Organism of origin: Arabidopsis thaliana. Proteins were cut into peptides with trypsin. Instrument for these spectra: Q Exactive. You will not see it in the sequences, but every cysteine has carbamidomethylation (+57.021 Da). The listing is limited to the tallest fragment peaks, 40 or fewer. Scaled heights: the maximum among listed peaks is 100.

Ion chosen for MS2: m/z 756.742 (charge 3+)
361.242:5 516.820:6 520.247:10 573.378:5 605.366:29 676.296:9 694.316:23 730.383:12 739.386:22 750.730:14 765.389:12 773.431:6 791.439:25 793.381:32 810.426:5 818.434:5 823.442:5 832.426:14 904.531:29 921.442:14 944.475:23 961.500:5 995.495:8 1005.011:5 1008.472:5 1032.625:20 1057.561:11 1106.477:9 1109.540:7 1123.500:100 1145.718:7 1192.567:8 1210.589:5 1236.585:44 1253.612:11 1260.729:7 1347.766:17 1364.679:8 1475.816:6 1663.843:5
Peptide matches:
1. RFTDSSVQSDIKLWPFTLK	very high, 99%
Mods: none | Elemental formula: C105H162N26O30 | Theoretical neutral mass: 2267.1950 Da | Intensity explained: 83% | Bond coverage: 12 of 18 | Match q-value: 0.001 | Protein match: Heat shock 70 kDa protein 3 (HSP70-3, O65719) | Measured neutral mass: 2267.204 Da
Fragment annotation: 361.242 y3; 605.366 y5; 791.439 y6; 904.531 y7; 1032.625 y8; 516.820 y8++; 1145.718 y9; 1260.729 y10; 1347.766 y11; 1475.816 y12; 520.247 b4; 694.316 b6; 793.381 b7; 921.442 b8; 1008.472 b9; 1123.500 b10; 1236.585 b11; 1364.679 b12; 739.386 b13++; 1663.843 b14; 832.426 b14++; 1005.011 b17++; 773.431 y6-H2O; 676.296 b6-H2O; 1106.477 b10-NH3; 730.383 b13-H2O++; 765.389 a7; 750.730 precursor-H2O+++